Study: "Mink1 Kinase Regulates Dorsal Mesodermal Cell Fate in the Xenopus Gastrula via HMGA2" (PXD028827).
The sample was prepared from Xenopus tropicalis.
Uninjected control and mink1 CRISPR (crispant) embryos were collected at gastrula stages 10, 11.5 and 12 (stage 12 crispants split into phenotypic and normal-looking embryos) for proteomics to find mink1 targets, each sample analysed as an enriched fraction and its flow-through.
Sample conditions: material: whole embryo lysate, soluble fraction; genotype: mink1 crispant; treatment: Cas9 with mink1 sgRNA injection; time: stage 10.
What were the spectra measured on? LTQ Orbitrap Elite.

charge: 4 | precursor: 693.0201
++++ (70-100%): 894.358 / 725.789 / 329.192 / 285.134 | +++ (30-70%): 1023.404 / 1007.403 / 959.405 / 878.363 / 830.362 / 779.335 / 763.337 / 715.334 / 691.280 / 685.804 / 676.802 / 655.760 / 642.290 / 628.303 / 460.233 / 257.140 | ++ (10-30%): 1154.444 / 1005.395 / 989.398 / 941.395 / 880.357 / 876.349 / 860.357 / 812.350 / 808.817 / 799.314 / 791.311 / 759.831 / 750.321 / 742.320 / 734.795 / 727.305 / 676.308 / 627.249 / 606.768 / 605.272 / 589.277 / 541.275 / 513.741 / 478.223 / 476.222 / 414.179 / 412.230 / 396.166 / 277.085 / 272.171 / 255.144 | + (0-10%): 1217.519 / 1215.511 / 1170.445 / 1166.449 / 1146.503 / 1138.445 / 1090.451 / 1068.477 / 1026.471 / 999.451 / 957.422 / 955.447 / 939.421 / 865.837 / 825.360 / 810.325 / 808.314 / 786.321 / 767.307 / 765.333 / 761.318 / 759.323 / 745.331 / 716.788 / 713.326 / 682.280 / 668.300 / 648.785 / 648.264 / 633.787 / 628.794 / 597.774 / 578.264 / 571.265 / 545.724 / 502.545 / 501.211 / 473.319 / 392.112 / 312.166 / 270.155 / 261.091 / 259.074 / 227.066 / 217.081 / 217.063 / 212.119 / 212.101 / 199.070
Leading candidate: HFESTGRAS[Phospho]AEGASM[Oxidation]M[Oxidation]EDSSEMGPR, probability 0.40; or HFEST[Phospho]GRASAEGASM[Oxidation]M[Oxidation]EDSSEMGPR, probability 0.35; or HFES[Phospho]TGRASAEGASM[Oxidation]M[Oxidation]EDSSEMGPR, probability 0.25
The fragments leave the site open.
Measured neutral mass: 2768.051 Da
Assigned peaks for the leading candidate: 272.171 = y_2, 329.192 = y_3, 460.233 = y_4, 589.277 = y_5, 676.308 = y_6, 763.337 = y_7, 878.363 = y_8, 1007.403 = y_9, 1154.444 = y_10, 285.134 = b_2, 414.179 = b_3, 501.211 = b_4, 627.249 = b_11++, 655.760 = b_12++, 691.280 = b_13++, 734.795 = b_14++, 808.314 = b_15++, 255.144 = y_2-NH3, 312.166 = y_3-NH3, 571.265 = y_5-H2O, 745.331 = y_7-H2O, 860.357 = y_8-H2O, 989.398 = y_9-H2O, 1090.451 = y_10-CH4SO, 396.166 = b_3-H2O, 955.447 = b_9-H3PO4, 478.223 = b_9-H3PO4++, 1026.471 = b_10-H3PO4, 513.741 = b_10-H3PO4++, 578.264 = b_11-H3PO4++, 606.768 = b_12-H3PO4++, 642.290 = b_13-H3PO4++, 682.280 = b_13-H2O++, 685.804 = b_14-H3PO4++, 725.789 = b_14-H2O++, 759.323 = b_15-H3PO4++, 799.314 = b_15-H2O++, 257.140 = a_2, 199.070 = internal ES-H2O, 217.081 = internal ES, 259.074 = internal M[Oxidation]E-H2O, 261.091 = internal EM, 277.085 = internal M[Oxidation]E, 392.112 = internal M[Oxidation]ED